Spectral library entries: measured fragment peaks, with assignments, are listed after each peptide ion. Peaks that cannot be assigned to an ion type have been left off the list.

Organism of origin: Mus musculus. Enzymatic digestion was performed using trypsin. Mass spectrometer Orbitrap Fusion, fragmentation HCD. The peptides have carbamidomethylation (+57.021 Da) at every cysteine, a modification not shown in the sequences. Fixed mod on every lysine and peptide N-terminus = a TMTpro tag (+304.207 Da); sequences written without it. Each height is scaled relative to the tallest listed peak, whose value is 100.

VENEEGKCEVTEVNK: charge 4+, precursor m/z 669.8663
102.056 31 E immonium
203.103 11 internal-TE-CO
231.098 24 internal-TE
262.087 14 internal-CE-CO
290.082 21 internal-CE
305.216 35 cleaved tag
404.286 41 b1
451.323 73 y1
533.330 41 b2
565.367 100 y2
647.373 34 b3
664.436 47 y3
688.889 15 b7-H2O^2
689.387 17 b7-NH3^2
697.898 67 b7^2
776.415 60 b4
777.915 29 b8^2
793.478 21 y4
842.436 70 b9^2
891.968 25 b10^2
894.533 16 y5
1007.013 15 b12^2
Assignment confidence: 0.99